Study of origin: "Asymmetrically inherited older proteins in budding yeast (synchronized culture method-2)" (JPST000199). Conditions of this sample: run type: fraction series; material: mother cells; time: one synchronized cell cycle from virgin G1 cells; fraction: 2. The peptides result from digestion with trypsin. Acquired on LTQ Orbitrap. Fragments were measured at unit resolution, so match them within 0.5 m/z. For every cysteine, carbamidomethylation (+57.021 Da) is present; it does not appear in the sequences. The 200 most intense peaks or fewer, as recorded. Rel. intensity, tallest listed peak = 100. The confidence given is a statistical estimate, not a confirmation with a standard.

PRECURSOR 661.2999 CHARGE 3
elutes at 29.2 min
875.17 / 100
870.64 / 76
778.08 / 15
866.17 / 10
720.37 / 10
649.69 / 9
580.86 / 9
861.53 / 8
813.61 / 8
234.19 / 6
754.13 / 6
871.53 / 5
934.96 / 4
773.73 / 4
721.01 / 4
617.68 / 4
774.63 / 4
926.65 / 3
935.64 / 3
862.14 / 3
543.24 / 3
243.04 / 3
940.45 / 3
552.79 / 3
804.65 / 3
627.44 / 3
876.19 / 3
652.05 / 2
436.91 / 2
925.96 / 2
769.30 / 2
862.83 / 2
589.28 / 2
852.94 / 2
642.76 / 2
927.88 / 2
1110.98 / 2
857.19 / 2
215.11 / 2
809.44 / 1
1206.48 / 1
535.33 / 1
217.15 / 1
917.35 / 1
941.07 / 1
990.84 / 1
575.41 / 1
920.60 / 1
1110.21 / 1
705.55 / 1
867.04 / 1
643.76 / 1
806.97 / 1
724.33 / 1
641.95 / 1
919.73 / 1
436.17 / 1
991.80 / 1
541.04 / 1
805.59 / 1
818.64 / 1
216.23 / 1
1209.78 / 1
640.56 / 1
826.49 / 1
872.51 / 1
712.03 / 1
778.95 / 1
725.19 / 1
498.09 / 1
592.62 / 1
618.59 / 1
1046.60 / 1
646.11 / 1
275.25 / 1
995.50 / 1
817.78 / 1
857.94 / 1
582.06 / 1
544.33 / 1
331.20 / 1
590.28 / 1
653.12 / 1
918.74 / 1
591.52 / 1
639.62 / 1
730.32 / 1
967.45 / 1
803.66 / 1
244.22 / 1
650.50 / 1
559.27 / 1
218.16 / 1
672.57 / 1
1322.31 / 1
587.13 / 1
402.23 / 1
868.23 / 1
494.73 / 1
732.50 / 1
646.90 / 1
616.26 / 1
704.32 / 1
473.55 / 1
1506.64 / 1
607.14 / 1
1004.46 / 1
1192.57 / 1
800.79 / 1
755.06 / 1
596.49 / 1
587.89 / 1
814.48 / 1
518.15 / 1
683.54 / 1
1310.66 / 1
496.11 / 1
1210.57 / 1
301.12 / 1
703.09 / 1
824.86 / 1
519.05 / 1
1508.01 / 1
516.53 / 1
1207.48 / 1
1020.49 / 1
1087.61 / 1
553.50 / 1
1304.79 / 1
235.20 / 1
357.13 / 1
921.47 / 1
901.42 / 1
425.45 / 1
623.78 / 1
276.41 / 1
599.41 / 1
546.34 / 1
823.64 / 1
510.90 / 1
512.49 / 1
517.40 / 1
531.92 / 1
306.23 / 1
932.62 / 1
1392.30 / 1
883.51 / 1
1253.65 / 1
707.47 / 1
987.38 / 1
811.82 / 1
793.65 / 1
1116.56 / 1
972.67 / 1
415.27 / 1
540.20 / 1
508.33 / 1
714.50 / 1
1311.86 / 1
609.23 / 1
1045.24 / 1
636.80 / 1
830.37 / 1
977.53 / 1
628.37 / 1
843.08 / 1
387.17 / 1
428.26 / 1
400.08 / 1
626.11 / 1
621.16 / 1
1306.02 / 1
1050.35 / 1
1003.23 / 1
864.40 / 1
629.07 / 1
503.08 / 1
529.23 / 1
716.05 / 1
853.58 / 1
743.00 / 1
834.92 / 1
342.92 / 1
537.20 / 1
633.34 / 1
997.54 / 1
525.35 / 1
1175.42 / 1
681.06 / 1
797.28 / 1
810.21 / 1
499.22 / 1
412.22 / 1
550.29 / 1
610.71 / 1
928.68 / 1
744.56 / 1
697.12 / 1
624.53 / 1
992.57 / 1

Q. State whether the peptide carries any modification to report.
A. None to report.

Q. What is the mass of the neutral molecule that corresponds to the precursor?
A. 1980.878 Da, calculated as (m/z − 1.00728) × 3.

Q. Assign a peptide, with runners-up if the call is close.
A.
1. IENADGEHEDVTHVSDSK - 0.99

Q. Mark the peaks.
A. 234.19 y2 +SK | 436.91 y8^2 | 627.44 y11^2 +HED | 720.37 y13^2 +GE | 778.08 y14^2 +D | 813.61 y15^2 +A | 870.64 y16^2 +N | 580.86 y16^3 | 934.96 y17^2 +E | 243.04 b2 +IE | 543.24 b5 +NAD | 773.73 b14^2 | 875.17 b16^2 +SD | 861.53 y16-18^2 | 925.96 y17-18^2 | 866.17 b8 or b16-18^2 | 544.33 b5+i

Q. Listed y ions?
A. y2, y8, y11, y13, y14, y15, y16 and y17.